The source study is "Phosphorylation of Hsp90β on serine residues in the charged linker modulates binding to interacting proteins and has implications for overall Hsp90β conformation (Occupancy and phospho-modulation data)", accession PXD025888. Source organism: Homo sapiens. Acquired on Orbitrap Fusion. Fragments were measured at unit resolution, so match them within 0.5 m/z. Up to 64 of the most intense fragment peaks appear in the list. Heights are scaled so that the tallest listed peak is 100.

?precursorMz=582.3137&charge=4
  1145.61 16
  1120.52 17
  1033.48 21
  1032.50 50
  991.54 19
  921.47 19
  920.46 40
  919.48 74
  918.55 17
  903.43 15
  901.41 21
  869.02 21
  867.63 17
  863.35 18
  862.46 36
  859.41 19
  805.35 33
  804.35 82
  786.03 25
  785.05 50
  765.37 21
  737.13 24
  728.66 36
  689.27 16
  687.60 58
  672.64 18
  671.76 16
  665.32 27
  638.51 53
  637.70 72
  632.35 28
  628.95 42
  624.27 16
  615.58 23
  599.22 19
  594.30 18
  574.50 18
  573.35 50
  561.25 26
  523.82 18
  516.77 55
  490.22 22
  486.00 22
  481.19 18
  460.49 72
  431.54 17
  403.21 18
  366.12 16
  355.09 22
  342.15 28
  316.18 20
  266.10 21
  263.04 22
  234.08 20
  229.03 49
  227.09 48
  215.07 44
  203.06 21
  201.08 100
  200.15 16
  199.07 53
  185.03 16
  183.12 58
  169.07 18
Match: EVLDK(+8)NDMVELLGPR(+10)PFAEK(+8)
Chance of being right: 99%
Calculated monoisotopic mass: 2325.2249 Da | Mass error: +0.3 ppm | Cleavages seen: 13 of 19 | Order not fixed by the main ion series: E1-V2, N6-M8, P16-F17, A18-K20
Marked peaks: 201.08 a2, 229.03 b2, 266.10 y2-H2O, 342.15 b3, 355.09 y3, 460.49 y8 2+, 516.77 y9 2+, 573.35 y10 2+, 599.22 y5, 624.27 y16 3+, 637.70 y11 2+, 687.60 y12 2+, 689.27 b6-H2O, 765.37 y6, 804.35 b7-H2O, 805.35 b7-H2O iso1, 862.46 y7, 863.35 y7 iso1, 867.63 y15 2+, 901.41 y8-H2O, 919.48 y8, 920.46 y8 iso1, 1032.50 y9, 1033.48 y9 iso1, 1145.61 y10